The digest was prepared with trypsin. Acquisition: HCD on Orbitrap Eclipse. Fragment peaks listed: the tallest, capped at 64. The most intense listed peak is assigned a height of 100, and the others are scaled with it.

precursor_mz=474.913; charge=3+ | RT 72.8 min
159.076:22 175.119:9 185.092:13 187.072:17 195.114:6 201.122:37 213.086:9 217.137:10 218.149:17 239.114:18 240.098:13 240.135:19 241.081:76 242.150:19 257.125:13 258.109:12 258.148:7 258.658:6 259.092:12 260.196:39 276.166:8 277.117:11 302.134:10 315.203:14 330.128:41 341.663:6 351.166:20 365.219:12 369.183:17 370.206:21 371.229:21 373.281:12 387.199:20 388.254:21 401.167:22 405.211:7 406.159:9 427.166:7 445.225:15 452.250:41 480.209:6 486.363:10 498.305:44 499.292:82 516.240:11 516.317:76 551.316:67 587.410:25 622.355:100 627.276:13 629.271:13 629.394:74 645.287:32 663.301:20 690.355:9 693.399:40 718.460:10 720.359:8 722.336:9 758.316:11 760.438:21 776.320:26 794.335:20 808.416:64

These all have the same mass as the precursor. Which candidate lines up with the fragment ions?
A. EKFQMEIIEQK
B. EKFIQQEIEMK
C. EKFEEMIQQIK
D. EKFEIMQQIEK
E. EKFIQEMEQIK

Choice C (EKFEEMIQQIK). Matched b and y ions stand at 2 for A, 2 for B, 11 for C, 2 for D and 4 for E.

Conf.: very strong
Assigned peaks:
b2-H2O 240.135
b2 258.148
y4²⁺ 258.658
y2 260.196
y5²⁺ 315.203
internal-IQQ 370.206
y3-NH3 371.229
b3-H2O 387.199
y3 388.254
b3 405.211
internal-FEE 406.159
y4-H2O 498.305
y4-NH3 499.292
b4-H2O 516.240
y4 516.317
y5 629.394
b5-H2O 645.287
b5 663.301
y6 760.438
b6-H2O 776.320
b6 794.335